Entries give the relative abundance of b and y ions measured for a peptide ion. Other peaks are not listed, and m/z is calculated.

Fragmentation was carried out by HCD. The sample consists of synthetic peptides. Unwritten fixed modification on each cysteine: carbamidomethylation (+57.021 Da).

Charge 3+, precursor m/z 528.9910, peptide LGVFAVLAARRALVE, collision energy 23
148.06[1] (y1)
171.11[24] (b2)
270.18[25] (b3)
417.25[3] (b4)
443.27[2] (y8(2+))
488.29[2] (b5)
499.81[5] (y9(2+))
549.34[15] (y10(2+))
584.86[45] (y11(2+))
658.40[100] (y12(2+))
707.93[33] (y13(2+))
719.46[1] (b14(2+))
736.44[72] (y14(2+))

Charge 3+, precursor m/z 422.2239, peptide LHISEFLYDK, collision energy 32
147.11[100] (y1)
251.15[96] (b2)
262.14[85] (y2)
269.65[2] (y4(2+))
364.23[43] (b3)
425.20[80] (y3)
451.27[12] (b4)
538.29[28] (y4)
580.31[19] (b5)
685.36[5] (y5)
727.38[11] (b6)

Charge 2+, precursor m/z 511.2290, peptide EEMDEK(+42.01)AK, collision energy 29
147.11[63] (y1)
218.15[19] (y2)
259.09[25] (b2)
382.19[29] (y6(2+))
388.26[32] (y3)
517.30[43] (y4)
632.33[100] (y5)
763.37[66] (y6)

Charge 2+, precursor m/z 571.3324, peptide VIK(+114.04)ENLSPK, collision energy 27
147.11[3] (y1)
213.16[23] (b2)
244.17[28] (y2)
331.20[18] (y3)
444.28[3] (y4)
455.30[14] (b3)
465.26[47] (y7(2+))
521.80[47] (y8(2+))
558.32[9] (y5)
687.37[40] (y6)
811.47[8] (b6)
898.50[11] (b7)
929.51[100] (y7)
1042.59[5] (y8)